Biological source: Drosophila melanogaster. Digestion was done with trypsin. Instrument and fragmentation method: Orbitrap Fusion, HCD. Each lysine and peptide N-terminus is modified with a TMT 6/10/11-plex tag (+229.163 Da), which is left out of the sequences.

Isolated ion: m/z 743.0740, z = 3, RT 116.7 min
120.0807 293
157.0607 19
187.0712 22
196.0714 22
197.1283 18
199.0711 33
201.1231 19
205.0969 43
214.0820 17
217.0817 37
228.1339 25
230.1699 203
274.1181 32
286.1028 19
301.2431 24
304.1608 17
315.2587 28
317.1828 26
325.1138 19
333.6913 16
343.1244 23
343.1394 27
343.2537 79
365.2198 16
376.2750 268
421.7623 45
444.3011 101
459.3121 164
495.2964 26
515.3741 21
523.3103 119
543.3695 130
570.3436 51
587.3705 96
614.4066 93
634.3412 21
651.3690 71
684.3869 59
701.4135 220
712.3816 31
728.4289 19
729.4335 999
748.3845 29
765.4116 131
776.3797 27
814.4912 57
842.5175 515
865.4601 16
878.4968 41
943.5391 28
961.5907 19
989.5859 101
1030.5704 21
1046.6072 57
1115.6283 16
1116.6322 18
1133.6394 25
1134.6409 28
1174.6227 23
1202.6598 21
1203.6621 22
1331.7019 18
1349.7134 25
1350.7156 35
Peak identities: y1 at 376.2750, y2 at 523.3103, y3 at 651.3690, y4 at 765.4116, y5 at 878.4968, b1 at 343.2537, b2 at 444.3011, b3 at 543.3695, b4 at 614.4066, b5 at 729.4335, b6 at 842.5175, b7 at 989.5859, b8 at 1046.6072, b9 at 1133.6394, b11 at 1349.7134, y2-CH4SO at 459.3121, y3-CH4SO at 587.3705, y3-NH3 at 634.3412, y4-CH4SO at 701.4135, y4-NH3 at 748.3845, y6-CH4SO at 943.5391, y7-CH4SO at 1030.5704, y9-CH4SO at 1174.6227, b9-H2O at 1115.6283, b10-H2O at 1202.6598, b11-H2O at 1331.7019, a1 at 315.2587, a3 at 515.3741, a7 at 961.5907, int(AD) at 187.0712, int(SE-H2O) at 199.0711, int(TV) at 201.1231, int(FG) at 205.0969, int(SE) at 217.0817, int(IN) at 228.1339, imm(F) at 120.0807, whole tag at 230.1699, b9-H2O isotope at 1116.6322, b9 isotope at 1134.6409, b10-H2O isotope at 1203.6621, b11 isotope at 1350.7156
Top candidate: LTVADIFGSSEINQM(ox)K
Confidence: firm
Formula: C92[13C]8H165N21[15N]2O31S | Matched intensity: 87% | Backbone bonds with an ion: 14 of 15 | From protein: Glutathione S transferase T1 (GstT1, Q7K0B6) | Residues: 165-180 | Taxon: Drosophila melanogaster | Precursor neutral mass: 2226.200 Da